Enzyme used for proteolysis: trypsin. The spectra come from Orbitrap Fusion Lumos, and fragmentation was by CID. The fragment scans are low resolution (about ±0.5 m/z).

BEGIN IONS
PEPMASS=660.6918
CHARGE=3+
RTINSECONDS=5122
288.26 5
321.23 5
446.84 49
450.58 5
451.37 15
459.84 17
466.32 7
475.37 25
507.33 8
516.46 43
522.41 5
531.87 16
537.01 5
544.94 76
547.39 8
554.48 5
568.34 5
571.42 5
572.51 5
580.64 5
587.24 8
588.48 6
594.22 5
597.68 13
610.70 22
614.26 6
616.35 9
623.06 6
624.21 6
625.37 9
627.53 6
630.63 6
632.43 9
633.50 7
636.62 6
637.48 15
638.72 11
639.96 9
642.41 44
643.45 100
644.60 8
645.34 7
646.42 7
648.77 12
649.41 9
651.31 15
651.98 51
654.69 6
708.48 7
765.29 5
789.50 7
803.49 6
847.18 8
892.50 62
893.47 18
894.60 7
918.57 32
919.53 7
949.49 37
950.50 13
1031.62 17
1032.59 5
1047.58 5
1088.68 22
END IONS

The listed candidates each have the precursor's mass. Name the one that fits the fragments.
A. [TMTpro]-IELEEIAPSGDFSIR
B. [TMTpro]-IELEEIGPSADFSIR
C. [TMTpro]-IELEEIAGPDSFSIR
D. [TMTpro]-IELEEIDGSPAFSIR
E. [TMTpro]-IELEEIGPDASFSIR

Selected: B, [TMTpro]-IELEEIGPSADFSIR. Matched fragment ions of the b and y series: 10 for A, 14 for B, 9 for C, 9 for D and 12 for E.

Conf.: secure
Peak annotations: 288.26 [y2], 446.84 [y8^2+], 459.84 [b5^2+], 475.37 [y9^2+], 516.46 [b6^2+], 522.41 [y4], 531.87 [y10^2+], 544.94 [b7^2+], 547.39 [b2], 632.43 [a3], 642.41 [b3-H2O], 651.98 [y12-H2O^2+], 789.50 [b4], 803.49 [b12^2+], 847.18 [b13^2+], 892.50 [y8], 893.47 [y8 M+1], 918.57 [b5], 919.53 [b5 M+1], 949.49 [y9], 950.50 [y9 M+1], 1031.62 [b6], 1032.59 [b6 M+1], 1088.68 [b7]